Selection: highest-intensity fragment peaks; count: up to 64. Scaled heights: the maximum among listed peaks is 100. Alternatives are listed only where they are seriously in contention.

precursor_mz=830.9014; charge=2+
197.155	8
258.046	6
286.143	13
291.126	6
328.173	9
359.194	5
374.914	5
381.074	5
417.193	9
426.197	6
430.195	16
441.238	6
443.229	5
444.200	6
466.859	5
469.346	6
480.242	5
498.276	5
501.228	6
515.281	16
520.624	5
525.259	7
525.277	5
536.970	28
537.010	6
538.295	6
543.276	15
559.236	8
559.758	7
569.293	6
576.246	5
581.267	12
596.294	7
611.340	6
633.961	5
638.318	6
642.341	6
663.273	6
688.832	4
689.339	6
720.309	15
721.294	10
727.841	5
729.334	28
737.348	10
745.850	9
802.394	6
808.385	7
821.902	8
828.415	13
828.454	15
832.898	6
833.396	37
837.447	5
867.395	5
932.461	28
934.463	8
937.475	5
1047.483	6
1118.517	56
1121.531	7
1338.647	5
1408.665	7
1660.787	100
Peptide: GIDTGVADVIGSDHAPH [99%]
PTMs: none | Molecular formula: C70H109N21O26 | Calculated mass: 1659.7853 Da | Mass error: +1.8 ppm | Share of listed intensity explained: 57% | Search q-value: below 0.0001 | Protein match: Dihydroorotase (CCNA_00392, A0A0H3C5S1) | Location: 293-309 | Species: Caulobacter vibrioides | Termini: one end was not made by the enzyme
Matched peaks:
y5: 576.25
y6: 663.27
y7: 720.31
y8: 833.40
y8^2+: 417.19
y9: 932.46
y10: 1047.48
y11: 1118.52
y11^2+: 559.76
y15^2+: 745.85
y16^2+: 802.39
b3: 286.14
b6: 543.28
b8: 729.33
b9: 828.42
b15: 1408.67
b5-H2O: 426.20
b6-H2O: 525.26
b7-H2O: 596.29
a6: 515.28
prec-H2O^2+: 821.90
prec: 1660.79

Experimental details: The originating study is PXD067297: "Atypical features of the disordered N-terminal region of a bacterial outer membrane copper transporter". The sample material stems from Caulobacter vibrioides NA1000. The sample: strain: NA1000; medium: PYE. The peptides result from digestion with trypsin. Instrument for these spectra: timsTOF Pro.